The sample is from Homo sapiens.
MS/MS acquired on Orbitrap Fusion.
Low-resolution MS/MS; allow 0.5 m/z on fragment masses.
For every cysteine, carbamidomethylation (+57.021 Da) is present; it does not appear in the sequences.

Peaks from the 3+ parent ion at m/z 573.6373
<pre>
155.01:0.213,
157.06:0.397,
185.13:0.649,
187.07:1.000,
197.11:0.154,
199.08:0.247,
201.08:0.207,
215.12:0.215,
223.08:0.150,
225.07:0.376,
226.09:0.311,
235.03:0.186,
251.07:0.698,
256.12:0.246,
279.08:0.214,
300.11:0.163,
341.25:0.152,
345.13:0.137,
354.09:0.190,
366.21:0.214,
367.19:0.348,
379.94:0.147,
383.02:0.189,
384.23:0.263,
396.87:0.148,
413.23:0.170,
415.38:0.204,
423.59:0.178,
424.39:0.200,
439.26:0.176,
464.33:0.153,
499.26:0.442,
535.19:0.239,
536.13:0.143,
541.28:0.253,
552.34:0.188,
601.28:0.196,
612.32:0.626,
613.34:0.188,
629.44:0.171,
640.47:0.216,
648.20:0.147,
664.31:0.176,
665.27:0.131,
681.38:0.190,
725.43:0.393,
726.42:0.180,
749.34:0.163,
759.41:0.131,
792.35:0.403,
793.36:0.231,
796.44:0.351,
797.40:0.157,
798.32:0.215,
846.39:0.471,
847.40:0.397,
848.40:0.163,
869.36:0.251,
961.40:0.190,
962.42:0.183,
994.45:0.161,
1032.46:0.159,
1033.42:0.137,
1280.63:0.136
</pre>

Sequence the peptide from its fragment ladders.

Neutral precursor mass: 1717.890 Da, from m/z 573.6373 at charge 3+.

Reading from the C-terminal end, the y series starts at water plus a proton (19.018):
y ion 155.01: +135.99 = an unresolved gap
y ion 256.12: +101.11 = T
y ion 384.23: +128.11 = K/Q
y ion 499.26: +115.03 = D
y ion 612.32: +113.06 = L/I
y ion 725.43: +113.11 = L/I
y ion 796.44: +71.01 = A
y ion 1280.63: +484.19 = an unresolved gap
Spacing between the final y ion and MH+: 438.27 = an unresolved gap

b ladder from the N-terminus, baseline proton = 1.007:
b2 215.12: +214.11 = a gap consistent with D + V, or L/I + T
b4 439.26: +224.14 = a gap consistent with H + S
b6 664.31: +225.05 = a gap consistent with K/Q + P
b7 792.35: +128.04 = K/Q
b9 994.45: +202.10 = a gap consistent with A + M, or D + S, or T + T

Between the cleavages of b 792.35 and y 796.44, by the precursor mass: 131.11 = M

Partial sequence: <gap 214.11><gap 224.14><gap 225.05>(K/Q)MALLD(K/Q)T<gap 135.99>. I and L are not distinguished.

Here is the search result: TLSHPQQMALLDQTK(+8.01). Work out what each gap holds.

TL weighs 214.132, for the gap of 214.11.
SH weighs 224.091, for the gap of 224.14.
PQ weighs 225.111, for the gap of 225.05.
K(+8.01) weighs 136.109, for the gap of 135.99.
Its calculated mass is 1717.891 Da, and the precursor gives 1717.890.

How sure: high
Peak annotations: y1 155.01 | a2 187.07 | b2-H2O 197.11 | b2 215.12 | y2 256.12 | y3-H2O 366.21 | y3-NH3 367.19 | y3 384.23 | b7++ 396.87 | b4 439.26 | y8++ 464.33 | y4 499.26 | y5 612.32 | y5 isotope 613.34 | b6 664.31 | y6 725.43 | y6 isotope 726.42 | b7 792.35 | b7 isotope 793.36 | y7 796.44 | y7 isotope 797.40 | b9 994.45 | y11 1280.63